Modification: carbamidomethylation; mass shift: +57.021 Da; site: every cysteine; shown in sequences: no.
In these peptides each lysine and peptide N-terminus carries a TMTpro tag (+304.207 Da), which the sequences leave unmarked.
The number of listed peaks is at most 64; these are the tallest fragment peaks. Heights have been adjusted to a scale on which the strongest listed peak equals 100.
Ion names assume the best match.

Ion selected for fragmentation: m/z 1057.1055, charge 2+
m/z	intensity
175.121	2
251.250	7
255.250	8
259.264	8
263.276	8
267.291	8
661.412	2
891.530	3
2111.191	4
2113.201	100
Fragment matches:
- 175.121: y1
- 661.412: b4
- 891.530: b6
- 2113.201: parent
Likeliest peptide: LSGVMVPAPIQDLEALR, 0.60

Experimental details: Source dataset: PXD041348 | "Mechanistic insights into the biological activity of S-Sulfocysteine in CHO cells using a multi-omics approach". The material is from Cricetulus griseus. Experimental condition: run type: fraction series; strain: CHO-K1 GS; material: cells; extract: tryptic peptides, high pH reversed-phase fraction; fraction: fraction 3. Proteins were subjected to digestion with trypsin. Analysis was carried out on timsTOF Pro.